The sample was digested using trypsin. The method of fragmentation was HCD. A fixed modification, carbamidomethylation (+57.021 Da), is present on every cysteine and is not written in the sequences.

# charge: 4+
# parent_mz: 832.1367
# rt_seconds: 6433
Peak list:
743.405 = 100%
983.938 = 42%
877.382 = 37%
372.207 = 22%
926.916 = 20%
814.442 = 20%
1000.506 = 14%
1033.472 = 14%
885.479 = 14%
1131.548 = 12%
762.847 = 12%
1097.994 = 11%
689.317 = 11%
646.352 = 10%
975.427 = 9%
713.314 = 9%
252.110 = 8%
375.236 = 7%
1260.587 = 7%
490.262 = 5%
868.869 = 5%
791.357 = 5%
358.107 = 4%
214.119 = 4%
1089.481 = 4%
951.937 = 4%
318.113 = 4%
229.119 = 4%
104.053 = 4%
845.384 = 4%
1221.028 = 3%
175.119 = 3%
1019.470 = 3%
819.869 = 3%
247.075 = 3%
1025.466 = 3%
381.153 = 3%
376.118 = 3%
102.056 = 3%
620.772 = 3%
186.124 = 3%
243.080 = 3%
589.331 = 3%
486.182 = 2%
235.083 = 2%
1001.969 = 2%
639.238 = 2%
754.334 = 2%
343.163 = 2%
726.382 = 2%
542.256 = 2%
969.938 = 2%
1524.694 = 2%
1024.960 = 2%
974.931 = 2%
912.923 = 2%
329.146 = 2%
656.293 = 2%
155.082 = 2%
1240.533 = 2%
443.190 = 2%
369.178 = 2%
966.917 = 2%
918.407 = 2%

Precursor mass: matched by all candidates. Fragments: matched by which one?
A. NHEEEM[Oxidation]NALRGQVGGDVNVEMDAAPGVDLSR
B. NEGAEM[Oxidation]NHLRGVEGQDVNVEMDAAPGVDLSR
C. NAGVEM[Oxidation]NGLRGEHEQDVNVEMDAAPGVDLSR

A, sequence NHEEEM[Oxidation]NALRGQVGGDVNVEMDAAPGVDLSR. b and y ion matches: 31 for A, 21 for B and 21 for C.

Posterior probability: 0.99
Explained peaks: 102.056 [immonium E]; 104.053 [immonium M]; 155.082 [internal-PG]; 175.119 [y1]; 186.124 [internal-VN-CO]; 214.119 [internal-VN]; 229.119 [internal-VE]; 235.083 [b2-NH3]; 247.075 [internal-MD]; 252.110 [b2]; 318.113 [internal-MDA]; 329.146 [internal-DVN]; 343.163 [internal-NVE]; 358.107 [internal-EMD-H2O]; 369.178 [internal-PGVD]; 372.207 [y7^2]; 375.236 [y3]; 376.118 [internal-EMD]; 381.153 [b3]; 486.182 [b8^2]; 490.262 [y4]; 589.331 [y5]; 620.772 [b10^2]; 639.238 [b5]; 646.352 [y6]; 656.293 [b18^3]; 689.317 [b19^3]; 713.314 [b12^2]; 726.382 [y7-NH3]; 743.405 [y7]; 754.334 [b13-NH3^2]; 762.847 [b13^2]; 791.357 [b14^2]; 814.442 [y8]; 819.869 [b15^2]; 868.869 [b16-NH3^2]; 877.382 [b16^2]; 885.479 [y9]; 918.407 [b17-NH3^2]; 926.916 [b17^2]; 974.931 [b18-H2O^2]; 975.427 [b18-NH3^2]; 983.938 [b18^2]; 1000.506 [y10]; 1024.960 [b19-NH3^2]; 1025.466 [b19-NH3^2 iso1]; 1033.472 [b19^2]; 1089.481 [b20-NH3^2]; 1097.994 [b20^2]; 1131.548 [y11]; 1221.028 [b22^2]; 1240.533 [b10]; 1260.587 [y12]; 1524.694 [b13]